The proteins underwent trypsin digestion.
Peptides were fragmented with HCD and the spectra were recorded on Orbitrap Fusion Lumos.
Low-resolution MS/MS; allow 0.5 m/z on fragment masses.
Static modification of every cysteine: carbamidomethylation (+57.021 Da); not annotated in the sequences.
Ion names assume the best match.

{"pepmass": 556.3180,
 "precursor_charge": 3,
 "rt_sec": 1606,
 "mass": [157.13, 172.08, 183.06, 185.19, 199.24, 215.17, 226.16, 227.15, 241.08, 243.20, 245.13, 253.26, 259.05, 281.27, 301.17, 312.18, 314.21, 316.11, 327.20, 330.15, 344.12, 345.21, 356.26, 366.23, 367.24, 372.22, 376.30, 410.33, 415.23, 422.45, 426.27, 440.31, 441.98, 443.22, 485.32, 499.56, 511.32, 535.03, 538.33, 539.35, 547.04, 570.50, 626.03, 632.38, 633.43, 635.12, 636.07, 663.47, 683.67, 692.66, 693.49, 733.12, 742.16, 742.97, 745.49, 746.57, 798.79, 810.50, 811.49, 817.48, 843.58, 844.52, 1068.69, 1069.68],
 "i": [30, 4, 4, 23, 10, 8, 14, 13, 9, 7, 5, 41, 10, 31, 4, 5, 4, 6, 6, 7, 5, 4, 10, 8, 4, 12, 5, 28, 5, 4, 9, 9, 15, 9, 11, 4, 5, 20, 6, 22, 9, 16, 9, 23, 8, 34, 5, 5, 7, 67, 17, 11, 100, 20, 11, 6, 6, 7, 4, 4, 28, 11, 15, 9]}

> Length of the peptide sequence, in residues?
Number of residues: 16.

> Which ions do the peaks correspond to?
376.30	y4
253.26	y5(2+) +E
843.58	y8 +PLK
422.45	y8(2+)
1068.69	y10 +PK
535.03	y10(2+)
570.50	y11(2+) +A
635.12	y12(2+) +E
692.66	y13(2+) +D
742.16	y14(2+) +V
798.79	y15(2+) +L
185.19	b2 +AL
301.17	y3-H2O
626.03	y12-H2O(2+)
733.12	y14-H2O(2+)
157.13	a2
844.52	y8 13C
1069.68	y10 13C

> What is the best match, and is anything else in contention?
ALVDEAPKPLKEGATK [99%]

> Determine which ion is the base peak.
For m/z 742.16, the assignment is y14(2+): the last 14 residues (VDEAPKPLKEGATK), charge 2+.

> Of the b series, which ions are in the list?
b2.